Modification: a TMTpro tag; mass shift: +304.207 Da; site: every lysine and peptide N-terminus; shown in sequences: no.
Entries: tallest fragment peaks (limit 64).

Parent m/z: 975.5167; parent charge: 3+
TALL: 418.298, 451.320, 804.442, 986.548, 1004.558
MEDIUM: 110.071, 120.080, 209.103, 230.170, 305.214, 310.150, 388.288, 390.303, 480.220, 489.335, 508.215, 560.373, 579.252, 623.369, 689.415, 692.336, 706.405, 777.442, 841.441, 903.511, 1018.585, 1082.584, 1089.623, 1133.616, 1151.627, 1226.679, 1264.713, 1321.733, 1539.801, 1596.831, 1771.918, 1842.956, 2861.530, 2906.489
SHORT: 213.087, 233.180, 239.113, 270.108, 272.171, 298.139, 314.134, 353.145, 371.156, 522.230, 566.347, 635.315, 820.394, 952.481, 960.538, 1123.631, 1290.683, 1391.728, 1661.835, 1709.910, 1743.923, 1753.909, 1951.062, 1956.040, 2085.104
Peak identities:
451.320 y1 +K
566.347 y2 +D
623.369 y3 +G
841.441 y5 +AM(ox)
1082.584 y7 +IQ
1290.683 y9 +HA
1391.728 y10 +T
418.298 b1 +L
489.335 b2 +A
560.373 b3 +A
689.415 b4 +E
804.442 b5 +D
903.511 b6 +V
1004.558 b7 +T
1151.627 b8 +F
1264.713 b9 +I
1321.733 b10 +G
1771.918 b14
1842.956 b15 +A
1956.040 b16 +I
706.405 y4-CH4SO
777.442 y5-CH4SO
952.481 y6-NH3
1018.585 y7-CH4SO
1089.623 y8-CH4SO
1226.679 y9-CH4SO
1539.801 y12-CH4SO
1596.831 y13-CH4SO
1709.910 y14-CH4SO
986.548 b7-H2O
1133.616 b8-H2O
1753.909 b14-H2O
390.303 a1
1123.631 a8
1743.923 a14
209.103 internal-HA
213.087 internal-PD
239.113 internal-TH
270.108 internal-GPD
310.150 internal-THA
314.134 internal-PDT
371.156 internal-GPDT
522.230 internal-PDTHA
635.315 internal-PDTHAI
110.071 Imm-H
120.080 Imm-F
305.214 whole tag
Peptide matches:
- LAAEDVTFIGPDTHAIQAM(ox)GDK: 0.99
Modified residues: oxidation on M19
Explained intensity: 87%
Bonds covered: 19 of 21
Source protein: Propionyl-CoA carboxylase alpha chain, mitochondrial (Pcca, Q91ZA3)
Position in protein: 152-173
Observed mass: 2923.528 Da

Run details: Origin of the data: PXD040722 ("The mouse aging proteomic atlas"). Biological source: Mus musculus. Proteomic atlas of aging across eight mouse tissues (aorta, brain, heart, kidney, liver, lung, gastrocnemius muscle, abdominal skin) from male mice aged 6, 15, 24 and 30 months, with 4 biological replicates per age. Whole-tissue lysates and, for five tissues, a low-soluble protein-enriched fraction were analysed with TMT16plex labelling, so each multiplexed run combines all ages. Sample details: strain: C57BL/6J; genotype: wild type; mixed in run: ages 6, 15, 24 and 30 months. Proteins were digested with trypsin. Measured on Orbitrap Fusion Lumos.